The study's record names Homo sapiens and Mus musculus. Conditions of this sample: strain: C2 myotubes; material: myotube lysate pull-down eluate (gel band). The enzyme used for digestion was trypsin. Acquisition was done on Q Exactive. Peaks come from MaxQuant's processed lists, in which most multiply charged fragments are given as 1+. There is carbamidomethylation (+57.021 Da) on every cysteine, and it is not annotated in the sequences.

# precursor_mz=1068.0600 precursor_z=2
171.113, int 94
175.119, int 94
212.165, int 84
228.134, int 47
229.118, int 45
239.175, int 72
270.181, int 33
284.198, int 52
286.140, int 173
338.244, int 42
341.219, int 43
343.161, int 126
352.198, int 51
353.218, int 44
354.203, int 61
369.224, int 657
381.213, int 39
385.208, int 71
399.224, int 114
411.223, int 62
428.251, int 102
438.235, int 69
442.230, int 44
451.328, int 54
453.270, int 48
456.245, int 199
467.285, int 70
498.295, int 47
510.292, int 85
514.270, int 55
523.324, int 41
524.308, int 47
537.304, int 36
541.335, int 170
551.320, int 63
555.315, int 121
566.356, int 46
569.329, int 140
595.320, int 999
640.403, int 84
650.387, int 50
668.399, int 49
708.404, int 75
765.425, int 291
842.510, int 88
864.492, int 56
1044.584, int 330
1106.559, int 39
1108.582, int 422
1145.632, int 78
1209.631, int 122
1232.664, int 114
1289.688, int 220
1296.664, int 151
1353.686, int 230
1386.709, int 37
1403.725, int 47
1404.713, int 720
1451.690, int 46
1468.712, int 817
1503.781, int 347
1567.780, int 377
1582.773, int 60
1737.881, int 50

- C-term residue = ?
  Arginine, symbol R.

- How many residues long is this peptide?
  21 residues.

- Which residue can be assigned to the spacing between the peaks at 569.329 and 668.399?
  Peak-to-peak difference 99.070; matches valine (V), residue mass 99.068.

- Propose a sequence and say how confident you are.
  GLLDGLVNGSTPM[Oxidation]VGIPEPPR
Probability: 0.99

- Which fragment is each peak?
  171.113 b2, 175.119 y1, 229.118 LD internal, 270.181 GLV internal, 284.198 b3, 286.140 LDG internal, 343.161 GSTP internal, 352.198 y3-NH3, 369.224 y3, 381.213 b4-H2O, 385.208 DGLV internal, 399.224 b4, 428.251 a5, 438.235 b5-H2O, 456.245 b5, 514.270 PM[Oxidation]VGI internal, 541.335 a6, 551.320 b6-H2O, 569.329 b6, 595.320 y5, 640.403 a7, 650.387 b7-H2O, 668.399 b7, 708.404 y6, 765.425 y7, 864.492 y8, 1044.584 y10-CH4SO, 1108.582 y10, 1145.632 y11-CH4SO, 1209.631 y11, 1232.664 y12-CH4SO, 1289.688 y13-CH4SO, 1296.664 y12, 1353.686 y13, 1403.725 y14-CH4SO

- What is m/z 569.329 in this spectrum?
  The ion at m/z 569.329 is b6, corresponding to the first 6 residues (GLLDGL), charge 1+.

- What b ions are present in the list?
  b2, b3, b4, b5, b6 and b7.